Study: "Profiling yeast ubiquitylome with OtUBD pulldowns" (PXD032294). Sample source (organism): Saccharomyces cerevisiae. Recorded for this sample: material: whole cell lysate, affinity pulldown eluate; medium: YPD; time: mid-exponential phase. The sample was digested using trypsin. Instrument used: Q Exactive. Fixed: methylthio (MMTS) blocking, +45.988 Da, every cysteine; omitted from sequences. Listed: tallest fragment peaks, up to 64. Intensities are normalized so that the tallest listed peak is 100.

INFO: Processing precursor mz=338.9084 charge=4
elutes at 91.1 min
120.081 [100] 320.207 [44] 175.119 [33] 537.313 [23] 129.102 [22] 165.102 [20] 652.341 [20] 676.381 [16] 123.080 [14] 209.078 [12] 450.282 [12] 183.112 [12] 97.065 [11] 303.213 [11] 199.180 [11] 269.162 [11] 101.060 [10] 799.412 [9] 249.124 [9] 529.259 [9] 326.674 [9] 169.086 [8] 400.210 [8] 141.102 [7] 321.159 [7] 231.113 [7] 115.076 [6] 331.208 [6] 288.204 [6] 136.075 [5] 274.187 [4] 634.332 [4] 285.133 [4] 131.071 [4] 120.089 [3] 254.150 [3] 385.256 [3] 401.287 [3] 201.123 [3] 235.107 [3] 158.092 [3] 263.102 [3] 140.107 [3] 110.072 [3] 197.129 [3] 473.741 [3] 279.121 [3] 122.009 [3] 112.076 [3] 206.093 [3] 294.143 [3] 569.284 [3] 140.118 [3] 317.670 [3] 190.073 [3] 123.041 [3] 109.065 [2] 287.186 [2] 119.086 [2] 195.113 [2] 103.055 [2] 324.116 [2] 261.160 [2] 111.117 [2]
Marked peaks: imm F 120.081, a1 122.009, y1-NH3 158.092, y1 175.119, int. SF 235.107, int. FD 263.102, y4(2+) 269.162, y2 303.213, y5-H2O(2+) 317.670, y5(2+) 326.674, y6(2+) 400.210, y3 450.282, y7(2+) 473.741, y8-H2O(2+) 529.259, y4 537.313, y5-H2O 634.332, y5 652.341, y6 799.412
Proposed peptide: CKEFFDSFKR
Conf.: very high
Close rivals: n/a
Modifications: only the fixed ones; Monoisotopic mass: 1351.6053 Da; Bonds covered: 7 of 9; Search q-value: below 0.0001; Species: Saccharomyces cerevisiae; Neutral mass: 1351.604 Da